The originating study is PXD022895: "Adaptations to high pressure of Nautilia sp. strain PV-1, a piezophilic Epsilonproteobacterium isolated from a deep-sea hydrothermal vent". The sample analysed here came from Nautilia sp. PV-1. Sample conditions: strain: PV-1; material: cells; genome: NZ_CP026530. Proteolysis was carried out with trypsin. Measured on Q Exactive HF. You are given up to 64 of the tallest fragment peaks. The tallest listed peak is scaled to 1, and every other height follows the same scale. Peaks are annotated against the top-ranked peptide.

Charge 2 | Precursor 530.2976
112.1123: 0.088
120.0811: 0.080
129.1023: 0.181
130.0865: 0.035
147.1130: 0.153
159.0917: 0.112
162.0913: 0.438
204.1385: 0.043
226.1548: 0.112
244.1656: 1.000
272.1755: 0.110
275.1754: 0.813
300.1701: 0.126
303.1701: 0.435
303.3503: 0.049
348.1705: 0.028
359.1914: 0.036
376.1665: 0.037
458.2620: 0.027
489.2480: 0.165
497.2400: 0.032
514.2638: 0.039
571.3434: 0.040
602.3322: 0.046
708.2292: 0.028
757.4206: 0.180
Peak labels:
| m/z | ion |
|---|---|
| 244.1656 | y2 |
| 275.1754 | a2 |
| 303.1701 | b2 |
| 129.1023 | y1-H2O |
| 757.4206 | y6 |
| 489.2480 | b3 |
| 147.1130 | y1 |
| 300.1701 | WL internal |
| 226.1548 | y2-H2O |
| 159.0917 | Imm-W |
| 272.1755 | WL-CO internal |
| 112.1123 | a1 |
| 602.3322 | b4 |
| 571.3434 | y5 |
| 514.2638 | WLVD internal |
| 359.1914 | y3 |
| 130.0865 | y1-NH3 |
| 458.2620 | y4 |
Peptide call: [Delta:H(2)C(2)]-LYWLVDPK, probable
Calculated monoisotopic mass: 1058.5801 Da
Mass error: +0.5 ppm
Intensity explained: 83%
Backbone bonds with an ion: 6 of 7
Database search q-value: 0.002